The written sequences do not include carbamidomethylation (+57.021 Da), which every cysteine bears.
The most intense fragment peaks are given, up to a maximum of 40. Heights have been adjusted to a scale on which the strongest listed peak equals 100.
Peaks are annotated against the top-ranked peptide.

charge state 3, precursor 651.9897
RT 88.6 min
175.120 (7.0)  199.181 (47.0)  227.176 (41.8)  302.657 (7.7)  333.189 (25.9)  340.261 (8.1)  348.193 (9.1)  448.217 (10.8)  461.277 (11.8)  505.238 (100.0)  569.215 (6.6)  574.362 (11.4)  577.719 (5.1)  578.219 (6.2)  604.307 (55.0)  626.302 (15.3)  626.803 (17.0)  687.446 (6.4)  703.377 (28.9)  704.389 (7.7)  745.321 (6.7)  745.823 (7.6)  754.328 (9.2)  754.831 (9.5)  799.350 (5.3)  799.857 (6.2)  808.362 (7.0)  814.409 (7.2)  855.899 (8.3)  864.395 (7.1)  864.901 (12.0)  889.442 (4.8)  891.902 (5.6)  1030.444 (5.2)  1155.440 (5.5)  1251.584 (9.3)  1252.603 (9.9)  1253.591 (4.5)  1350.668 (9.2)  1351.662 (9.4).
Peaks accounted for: 175.120 is y1, 333.189 is y3, 448.217 is y4, 505.238 is y5, 604.307 is y6, 302.657 is y6^2, 703.377 is y7, 889.442 is y9, 577.719 is y11^2, 864.395 is y16^2, 227.176 is b2, 340.261 is b3, 574.362 is b5, 687.446 is b6, 1251.584 is b11, 1350.668 is b12, 814.409 is y8-H2O, 199.181 is a2, 348.193 is internal-IYA, 461.277 is internal-LIYA, 578.219 is y11^2 iso1, 864.901 is y16^2 iso1, 1351.662 is b12 iso1
Best candidate: LLIYAILPDGEVVGDSAR with an iron(III) ion in place of three protons (+52.911 Da) (unlocalised) (confidence 90%)
From protein: Alpha-2-macroglobulin (A2M, Q7SIH1) | Neutral mass: 1952.947 Da

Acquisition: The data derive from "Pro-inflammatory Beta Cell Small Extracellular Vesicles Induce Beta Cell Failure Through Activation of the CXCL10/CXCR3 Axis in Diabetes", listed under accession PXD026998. The biological source of the sample is Mus musculus. Sample conditions: strain: MIN6; material: small extracellular vesicles from beta cells; treatment: pro-inflammatory cytokines. The sample was digested using trypsin. Recorded with HCD fragmentation (instrument: Orbitrap Fusion Lumos).